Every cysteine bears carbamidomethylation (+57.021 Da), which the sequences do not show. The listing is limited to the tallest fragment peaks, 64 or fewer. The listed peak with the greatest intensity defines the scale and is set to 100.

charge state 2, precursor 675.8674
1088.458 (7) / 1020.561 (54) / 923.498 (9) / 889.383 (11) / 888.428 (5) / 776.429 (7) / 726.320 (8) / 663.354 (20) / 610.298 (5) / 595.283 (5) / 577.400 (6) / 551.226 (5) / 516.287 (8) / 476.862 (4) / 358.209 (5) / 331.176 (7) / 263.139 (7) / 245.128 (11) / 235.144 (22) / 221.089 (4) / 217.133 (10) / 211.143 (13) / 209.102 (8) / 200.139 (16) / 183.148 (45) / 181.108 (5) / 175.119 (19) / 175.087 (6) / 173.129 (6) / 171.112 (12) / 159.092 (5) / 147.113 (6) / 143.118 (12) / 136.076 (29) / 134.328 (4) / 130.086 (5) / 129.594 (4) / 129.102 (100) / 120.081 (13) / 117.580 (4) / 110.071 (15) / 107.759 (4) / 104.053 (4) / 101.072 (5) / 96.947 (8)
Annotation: 104.05 is immonium M | 120.08 is immonium F | 175.09 is a2 | 175.12 is y1 | 331.18 is b3 | 358.21 is int PFI | 516.29 is y6 | 663.35 is y7 | 776.43 is y8 | 923.50 is y9 | 1020.56 is y10
Proposed peptide: MAKPFIFGAAAAR (confidence 99%)
Modified residues: none
Error: -5.6 ppm
Matched intensity: 27%
Bond coverage: 6 of 12
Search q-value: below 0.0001
From protein: (Glutamate-ammonia-ligase) adenylyltransferase, subunit B (glnEb, A0A0K2G9U0)
Location: 382-394
Species: Nitrospira moscoviensis
Order not shown by the fragments: M1-K3, G8-A12

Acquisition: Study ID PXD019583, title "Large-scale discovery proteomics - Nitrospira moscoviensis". Sample: Nitrospira moscoviensis. Digestion protease: trypsin. The spectra were recorded on Q Exactive.